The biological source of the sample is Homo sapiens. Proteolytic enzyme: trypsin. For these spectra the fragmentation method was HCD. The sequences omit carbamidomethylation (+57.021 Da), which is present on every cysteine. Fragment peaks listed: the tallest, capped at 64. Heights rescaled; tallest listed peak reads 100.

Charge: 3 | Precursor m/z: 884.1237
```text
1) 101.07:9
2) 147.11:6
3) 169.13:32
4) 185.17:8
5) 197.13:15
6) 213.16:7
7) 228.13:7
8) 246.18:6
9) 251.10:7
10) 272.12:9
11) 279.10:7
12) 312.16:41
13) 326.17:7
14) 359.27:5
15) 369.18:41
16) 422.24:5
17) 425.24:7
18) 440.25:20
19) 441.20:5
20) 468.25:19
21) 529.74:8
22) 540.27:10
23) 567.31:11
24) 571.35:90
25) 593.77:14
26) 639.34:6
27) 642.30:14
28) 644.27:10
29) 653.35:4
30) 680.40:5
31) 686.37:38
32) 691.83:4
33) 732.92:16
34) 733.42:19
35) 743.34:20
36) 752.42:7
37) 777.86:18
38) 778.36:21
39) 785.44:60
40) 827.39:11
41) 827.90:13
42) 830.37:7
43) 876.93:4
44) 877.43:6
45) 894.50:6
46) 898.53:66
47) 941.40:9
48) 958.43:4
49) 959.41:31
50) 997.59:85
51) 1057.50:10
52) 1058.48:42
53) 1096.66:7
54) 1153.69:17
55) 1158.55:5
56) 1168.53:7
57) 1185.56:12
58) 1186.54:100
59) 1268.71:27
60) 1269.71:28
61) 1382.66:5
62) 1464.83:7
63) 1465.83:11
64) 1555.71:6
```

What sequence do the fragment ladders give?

Since the precursor at m/z 884.1237 has charge 3+, its neutral mass is 2649.349 Da.

Starting from water plus a proton (19.018), the y series reads from the C-terminus:
y1 147.11: +128.09 = K
y2 246.18: +99.07 = V
y3 359.27: +113.09 = L/I
y5 571.35: +212.08 = a gap, perhaps D + P
y6 686.37: +115.02 = D
y7 785.44: +99.07 = V
y8 898.53: +113.09 = L/I
y9 997.59: +99.06 = V
y10 1096.66: +99.07 = V
y11 1153.69: +57.03 = G
y12 1268.71: +115.02 = D
y14 1464.83: +196.12 = a gap, perhaps P + V
What is left from the last y ion to MH+: 1185.53 = unidentified residues

b ions in order from the N-terminus, measured from a proton (1.007):
b2 279.10: +278.09 = a gap, perhaps D + Y, or F + M, or M + M(+15.99)
b? 644.27: +365.17 = unidentified residues
b? 743.34: +99.07 = V
b? 830.37: +87.03 = S
b? 959.41: +129.04 = a mass that would fit E
b? 1058.48: +99.07 = V
b? 1186.54: +128.06 = Q
b? 1382.66: +196.12 = a gap, perhaps P + V

From these steps alone: <gap 278.09><gap 365.17>VS<gap 129.04>VQ<gap 196.12>DGVVLVD<gap 212.08>LVK. Leu and Ile weigh the same, so both are written L.

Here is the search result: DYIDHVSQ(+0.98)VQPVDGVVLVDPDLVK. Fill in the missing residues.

DY weighs 278.090, for the gap of 278.09.
IDH weighs 365.170, for the gap of 365.17.
Q(+0.98) weighs 129.043, for the gap of 129.04.
PV weighs 196.121, for the gap of 196.12.
PD weighs 212.080, for the gap of 212.08.
The peptide's calculated mass is 2649.354 Da.

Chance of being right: 0.98
Assigned peaks: immonium Q (101.07), y1 (147.11), internal-PV-CO (169.13), internal-VL-CO (185.17), internal-PV (197.13), internal-VL (213.16), internal-VQ (228.13), y2 (246.18), a2 (251.10), internal-VDG (272.12), b2 (279.10), internal-PVD (312.16), internal-PDL (326.17), y3 (359.27), internal-PVDG (369.18), internal-LVDP (425.24), internal-DPDL (441.20), internal-PVDGV (468.25), b9 2+ (529.74), internal-PVDGVV (567.31), y5 (571.35), b10 2+ (593.77), b11 2+ (642.30), b5 (644.27), y6 (686.37), b12 2+ (691.83), y14 2+ (732.92), y14 2+ M+1 (733.42), b6 (743.34), b14 2+ (777.86), b14 2+ M+1 (778.36), y7 (785.44), b15 2+ (827.39), b15 2+ M+1 (827.90), b7 (830.37), b16 2+ (876.93), b16 2+ M+1 (877.43), y8 (898.53), b8-H2O (941.40), b8 (959.41), y9 (997.59), b9 (1058.48), y10 (1096.66), y11 (1153.69), a10 (1158.55), b10-H2O (1168.53), b10 (1186.54), y12 (1268.71), y12 M+1 (1269.71), b12 (1382.66), y14 (1464.83), y14 M+1 (1465.83)